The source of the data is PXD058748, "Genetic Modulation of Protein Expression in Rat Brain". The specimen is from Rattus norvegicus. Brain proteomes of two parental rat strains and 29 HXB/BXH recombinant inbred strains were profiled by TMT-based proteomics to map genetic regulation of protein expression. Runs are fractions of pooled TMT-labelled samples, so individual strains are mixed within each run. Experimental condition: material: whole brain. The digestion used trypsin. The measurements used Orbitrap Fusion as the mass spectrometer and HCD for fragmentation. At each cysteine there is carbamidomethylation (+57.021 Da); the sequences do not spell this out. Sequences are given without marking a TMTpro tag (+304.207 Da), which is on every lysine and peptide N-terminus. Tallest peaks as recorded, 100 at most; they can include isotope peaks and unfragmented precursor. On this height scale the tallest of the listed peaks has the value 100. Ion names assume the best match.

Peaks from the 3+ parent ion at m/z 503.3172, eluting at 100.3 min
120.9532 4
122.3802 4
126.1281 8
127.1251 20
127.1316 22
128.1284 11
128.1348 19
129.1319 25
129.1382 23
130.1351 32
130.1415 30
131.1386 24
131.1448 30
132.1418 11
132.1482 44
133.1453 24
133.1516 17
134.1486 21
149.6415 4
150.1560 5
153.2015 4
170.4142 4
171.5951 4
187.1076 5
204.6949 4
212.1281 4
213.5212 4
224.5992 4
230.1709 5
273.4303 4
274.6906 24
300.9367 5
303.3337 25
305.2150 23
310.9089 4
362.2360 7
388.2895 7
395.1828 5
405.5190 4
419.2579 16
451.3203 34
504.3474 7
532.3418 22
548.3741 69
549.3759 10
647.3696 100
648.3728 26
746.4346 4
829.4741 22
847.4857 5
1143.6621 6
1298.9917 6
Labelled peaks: 451.3203 y(1), 548.3741 y(2), 274.6906 y(2)++, 362.2360 b(1), 419.2579 b(2), 532.3418 b(3), 647.3696 b(4), 746.4346 b(5), 847.4857 b(6), 829.4741 b(6)-H2O, 305.2150 tag ion, 126.1281 tag reporter, 127.1251 tag reporter, 127.1316 tag reporter, 128.1284 tag reporter, 128.1348 tag reporter, 129.1319 tag reporter, 129.1382 tag reporter, 130.1351 tag reporter, 130.1415 tag reporter, 131.1386 tag reporter, 131.1448 tag reporter, 132.1418 tag reporter, 132.1482 tag reporter, 133.1453 tag reporter, 133.1516 tag reporter, 134.1486 tag reporter, 549.3759 y(2) iso1, 648.3728 b(4) iso1
Proposed peptides:
1. GGIDVTLPK [99%]
Mods: only the fixed ones; Molecular formula: C56[13C]14H120N12[15N]4O19; Cleavages seen: 8 of 8; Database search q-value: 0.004; Source protein: AHNAK nucleoprotein (Ahnak, A0ABK0LFP9); Taxon: Rattus norvegicus